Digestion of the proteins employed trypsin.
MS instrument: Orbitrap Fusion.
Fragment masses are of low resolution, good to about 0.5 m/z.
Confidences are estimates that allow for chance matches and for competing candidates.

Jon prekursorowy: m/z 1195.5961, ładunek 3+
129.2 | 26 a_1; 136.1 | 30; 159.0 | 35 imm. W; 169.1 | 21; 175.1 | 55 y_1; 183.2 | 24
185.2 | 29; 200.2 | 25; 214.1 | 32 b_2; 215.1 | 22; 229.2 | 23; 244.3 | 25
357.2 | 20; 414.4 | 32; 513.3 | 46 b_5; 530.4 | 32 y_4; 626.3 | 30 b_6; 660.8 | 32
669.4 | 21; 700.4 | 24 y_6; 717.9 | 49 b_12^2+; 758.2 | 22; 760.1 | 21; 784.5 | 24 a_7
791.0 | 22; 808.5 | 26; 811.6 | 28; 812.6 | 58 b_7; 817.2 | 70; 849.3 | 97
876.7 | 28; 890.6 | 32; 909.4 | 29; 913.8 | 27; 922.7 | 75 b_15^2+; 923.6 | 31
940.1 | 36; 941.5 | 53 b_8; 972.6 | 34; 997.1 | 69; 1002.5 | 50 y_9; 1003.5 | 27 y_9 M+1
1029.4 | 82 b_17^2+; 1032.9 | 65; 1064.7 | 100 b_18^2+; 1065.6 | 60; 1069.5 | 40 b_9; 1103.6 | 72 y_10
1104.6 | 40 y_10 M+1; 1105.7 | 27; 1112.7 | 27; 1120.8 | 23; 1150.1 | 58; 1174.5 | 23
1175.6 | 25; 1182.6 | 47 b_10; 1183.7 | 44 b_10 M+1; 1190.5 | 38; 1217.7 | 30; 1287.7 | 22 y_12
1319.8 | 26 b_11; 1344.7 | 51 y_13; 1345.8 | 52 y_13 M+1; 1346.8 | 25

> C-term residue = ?
Residue: arginine (R).

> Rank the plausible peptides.
RGAEVLWEQLHDM(ox)DFVNALGALTGNMAVQQVR
Estimated probability: 99%

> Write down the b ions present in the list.
b2, b5, b6, b7, b8, b9, b10, b11, b12, b15, b17 and b18.

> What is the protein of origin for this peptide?
Isocitrate lyase (icl, I7G4E1), residues 51 to 82.